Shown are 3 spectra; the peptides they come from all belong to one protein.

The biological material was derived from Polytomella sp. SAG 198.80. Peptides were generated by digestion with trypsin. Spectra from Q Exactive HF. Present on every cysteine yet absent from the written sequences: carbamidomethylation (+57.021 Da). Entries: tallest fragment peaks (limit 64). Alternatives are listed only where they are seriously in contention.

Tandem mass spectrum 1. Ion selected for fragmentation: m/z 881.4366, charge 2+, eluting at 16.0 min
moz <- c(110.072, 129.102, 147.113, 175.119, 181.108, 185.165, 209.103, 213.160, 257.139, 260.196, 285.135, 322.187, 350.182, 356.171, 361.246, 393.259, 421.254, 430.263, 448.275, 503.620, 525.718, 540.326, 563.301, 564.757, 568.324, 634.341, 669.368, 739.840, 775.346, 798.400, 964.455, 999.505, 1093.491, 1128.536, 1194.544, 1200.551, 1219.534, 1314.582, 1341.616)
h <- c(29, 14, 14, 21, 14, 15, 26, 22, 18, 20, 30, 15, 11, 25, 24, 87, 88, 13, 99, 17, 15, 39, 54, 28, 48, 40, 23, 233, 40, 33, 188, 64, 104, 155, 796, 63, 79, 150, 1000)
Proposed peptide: VLAHFTESNEADSTLK (99%)
Peak annotations: immonium H 110.072 | y1-H2O+ 129.102 | y1+ 147.113 | internal-AH-CO 181.108 | a2+ 185.165 | internal-AH 209.103 | b2+ 213.160 | internal-HF-CO 257.139 | y2+ 260.196 | internal-HF 285.135 | internal-LAH 322.187 | internal-AHF 356.171 | y3+ 361.246 | a4+ 393.259 | b4+ 421.254 | y4-H2O+ 430.263 | y4+ 448.275 | a5+ 540.326 | y5+ 563.301 | b5+ 568.324 | y6+ 634.341 | b6+ 669.368 | y13++ 739.840 | y14++ 775.346 | b7+ 798.400 | y9+ 964.455 | b9+ 999.505 | y10+ 1093.491 | b10+ 1128.536 | y11+ 1194.544 | b12+ 1314.582 | y12+ 1341.616

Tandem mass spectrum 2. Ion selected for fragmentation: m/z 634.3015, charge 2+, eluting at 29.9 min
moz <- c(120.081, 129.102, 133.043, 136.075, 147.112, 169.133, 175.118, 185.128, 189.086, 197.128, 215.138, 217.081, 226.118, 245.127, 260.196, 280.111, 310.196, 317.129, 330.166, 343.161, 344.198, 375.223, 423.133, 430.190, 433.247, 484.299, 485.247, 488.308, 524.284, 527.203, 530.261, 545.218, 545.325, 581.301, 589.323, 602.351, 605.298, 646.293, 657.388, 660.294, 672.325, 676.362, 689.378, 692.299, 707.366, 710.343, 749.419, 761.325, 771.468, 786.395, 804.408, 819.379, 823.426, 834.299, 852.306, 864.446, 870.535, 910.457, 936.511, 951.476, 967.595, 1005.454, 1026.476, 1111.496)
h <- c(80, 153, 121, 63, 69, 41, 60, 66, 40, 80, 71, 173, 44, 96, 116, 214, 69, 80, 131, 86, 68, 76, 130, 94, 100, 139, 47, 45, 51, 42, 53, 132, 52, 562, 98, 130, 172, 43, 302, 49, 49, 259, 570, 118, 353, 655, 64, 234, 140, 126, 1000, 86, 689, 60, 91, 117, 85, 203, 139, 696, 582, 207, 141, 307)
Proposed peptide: GVCFDSGGLDIK (99%)
Peak annotations: immonium F 120.081 | a2+ 129.102 | immonium C(cam) 133.043 | y1+ 147.112 | y2+ 260.196 | b3+ 317.129 | internal-GGLD 343.161 | y3+ 375.223 | internal-CFD 423.133 | y4+ 488.308 | y5+ 545.325 | y6+ 602.351 | y7+ 689.378 | y8-H2O+ 786.395 | y8+ 804.408 | y9+ 951.476 | y10+ 1111.496

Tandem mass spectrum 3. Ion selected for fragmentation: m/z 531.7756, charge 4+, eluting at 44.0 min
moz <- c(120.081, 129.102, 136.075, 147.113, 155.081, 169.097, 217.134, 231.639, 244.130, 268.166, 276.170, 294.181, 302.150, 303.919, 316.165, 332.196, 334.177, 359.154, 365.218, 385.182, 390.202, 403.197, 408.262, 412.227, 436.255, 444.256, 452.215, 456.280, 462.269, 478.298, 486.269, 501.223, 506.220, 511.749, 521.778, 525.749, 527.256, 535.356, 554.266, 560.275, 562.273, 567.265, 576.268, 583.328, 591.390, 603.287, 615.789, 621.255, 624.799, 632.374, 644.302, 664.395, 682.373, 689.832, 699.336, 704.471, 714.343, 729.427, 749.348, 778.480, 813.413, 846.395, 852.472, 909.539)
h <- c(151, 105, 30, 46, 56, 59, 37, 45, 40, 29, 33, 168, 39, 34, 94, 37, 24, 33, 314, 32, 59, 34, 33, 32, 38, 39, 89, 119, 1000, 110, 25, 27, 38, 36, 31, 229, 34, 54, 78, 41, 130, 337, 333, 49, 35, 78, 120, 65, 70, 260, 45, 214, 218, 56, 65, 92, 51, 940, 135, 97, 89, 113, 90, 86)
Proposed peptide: KDDFKDPGFTPFPGIPAFK (99%)
Peak annotations: immonium F 120.081 | y1-H2O+ 129.102 | y1+ 147.113 | internal-PG 155.081 | internal-PA 169.097 | y4++ 231.639 | b2+ 244.130 | internal-PGI 268.166 | y2-H2O+ 276.170 | y2+ 294.181 | internal-PGF 302.150 | internal-PAF 316.165 | b3+ 359.154 | y3+ 365.218 | internal-PGFT 403.197 | internal-PGIPA 436.255 | y4-H2O+ 444.256 | b8++ 452.215 | y4+ 462.269 | b4+ 506.220 | b9++ 525.749 | b10-H2O++ 567.265 | b10++ 576.268 | b11-H2O++ 615.789 | b11++ 624.799 | y6+ 632.374 | y7+ 729.427 | b6+ 749.348 | b7+ 846.395

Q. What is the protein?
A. Cytosol aminopeptidase domain-containing protein (PPAR00522_LOCUS12525, A0A7S0V3D5, Polytomella parva).

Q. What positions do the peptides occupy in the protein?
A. VLAHFTESNEADSTLK (81-96), KDDFKDPGFTPFPGIPAFK (200-218), GVCFDSGGLDIK (403-414).

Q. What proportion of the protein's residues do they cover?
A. Residue count: 47 covered of 520 total (9%).